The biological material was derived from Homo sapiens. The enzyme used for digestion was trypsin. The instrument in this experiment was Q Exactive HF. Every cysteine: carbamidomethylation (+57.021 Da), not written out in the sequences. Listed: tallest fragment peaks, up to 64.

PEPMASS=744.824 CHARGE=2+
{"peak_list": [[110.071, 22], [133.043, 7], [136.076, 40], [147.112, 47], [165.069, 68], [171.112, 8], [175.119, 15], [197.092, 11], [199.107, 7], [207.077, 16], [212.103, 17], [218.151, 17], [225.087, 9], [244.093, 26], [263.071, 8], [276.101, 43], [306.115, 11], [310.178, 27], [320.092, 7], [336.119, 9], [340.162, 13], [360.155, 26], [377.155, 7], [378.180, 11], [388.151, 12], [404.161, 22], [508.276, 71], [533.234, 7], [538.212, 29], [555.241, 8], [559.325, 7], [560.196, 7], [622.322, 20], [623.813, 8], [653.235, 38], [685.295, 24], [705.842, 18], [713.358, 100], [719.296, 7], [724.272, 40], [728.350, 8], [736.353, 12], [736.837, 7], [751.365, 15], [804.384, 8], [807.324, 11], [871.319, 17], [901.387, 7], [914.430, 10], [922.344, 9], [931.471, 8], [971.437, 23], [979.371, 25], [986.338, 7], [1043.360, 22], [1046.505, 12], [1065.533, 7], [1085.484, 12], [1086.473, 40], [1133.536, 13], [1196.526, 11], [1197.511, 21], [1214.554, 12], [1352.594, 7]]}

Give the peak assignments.
147.112 is y1, 310.178 is y2, 508.276 is y4, 622.322 is y5, 751.365 is y6, 914.430 is y7, 971.437 is y8, 1085.484 is y9, 276.101 is b2, 404.161 is b3, 1196.526 is y10-NH3, 212.103 is b2-CH4SO, 340.162 is b3-CH4SO, 136.076 is Imm-Y

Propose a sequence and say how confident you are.
M[Oxidation]QQNGYENPTYK (confidence 99%)

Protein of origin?
Amyloid-beta precursor protein (APP, P05067), residues 752 to 763.

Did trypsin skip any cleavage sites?
No, none.

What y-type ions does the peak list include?
y1, y2, y4, y5, y6, y7, y8 and y9.

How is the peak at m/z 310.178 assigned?
The ion observed at m/z 310.178 is y2. It represents the last 2 residues (YK), charge 1+.